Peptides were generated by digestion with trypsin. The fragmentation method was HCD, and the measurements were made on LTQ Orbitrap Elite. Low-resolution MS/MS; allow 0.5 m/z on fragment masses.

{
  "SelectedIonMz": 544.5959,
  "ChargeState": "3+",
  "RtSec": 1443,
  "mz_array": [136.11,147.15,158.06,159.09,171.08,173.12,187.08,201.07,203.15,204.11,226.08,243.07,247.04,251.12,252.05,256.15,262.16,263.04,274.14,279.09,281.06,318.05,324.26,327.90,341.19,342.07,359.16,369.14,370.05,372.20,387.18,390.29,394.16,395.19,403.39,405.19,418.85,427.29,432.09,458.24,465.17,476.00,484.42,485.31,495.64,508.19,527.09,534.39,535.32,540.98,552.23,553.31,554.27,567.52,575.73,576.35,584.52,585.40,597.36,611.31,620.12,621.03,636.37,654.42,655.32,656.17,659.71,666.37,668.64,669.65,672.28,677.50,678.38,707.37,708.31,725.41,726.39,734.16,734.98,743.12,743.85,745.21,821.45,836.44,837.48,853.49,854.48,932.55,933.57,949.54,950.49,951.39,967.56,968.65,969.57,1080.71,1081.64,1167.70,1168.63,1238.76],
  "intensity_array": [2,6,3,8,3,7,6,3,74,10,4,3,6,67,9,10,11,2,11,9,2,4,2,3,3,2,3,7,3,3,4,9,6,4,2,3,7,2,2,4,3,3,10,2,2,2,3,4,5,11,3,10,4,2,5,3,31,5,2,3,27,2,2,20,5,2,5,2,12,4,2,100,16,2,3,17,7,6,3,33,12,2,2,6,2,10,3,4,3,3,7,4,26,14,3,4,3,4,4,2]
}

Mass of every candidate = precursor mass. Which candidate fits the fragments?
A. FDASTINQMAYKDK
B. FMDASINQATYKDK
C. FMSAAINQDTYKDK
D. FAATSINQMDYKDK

B, which is FMDASINQATYKDK. Matched b and y ions per candidate: 6 for A, 23 for B, 12 for C and 9 for D.

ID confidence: 99%
Fragment ions: imm Y 136.11, y1+ 147.15, a2+ 251.12, y2+ 262.16, b2+ 279.09, y3+ 390.29, b3+ 394.16, y7++ 427.29, b4+ 465.17, y8++ 484.42, y9++ 540.98, b5+ 552.23, y4+ 553.31, y4+ isotope 554.27, y10++ 584.52, y11++ 620.12, y5-H2O+ 636.37, y5+ 654.42, y5+ isotope 655.32, y12++ 677.50, y6-H2O+ 707.37, y6+ 725.41, y6+ isotope 726.39, y13++ 743.12, y7+ 853.49, y7+ isotope 854.48, y8+ 967.56, y8+ isotope 968.65, y9+ 1080.71, y9+ isotope 1081.64, y10+ 1167.70, y11+ 1238.76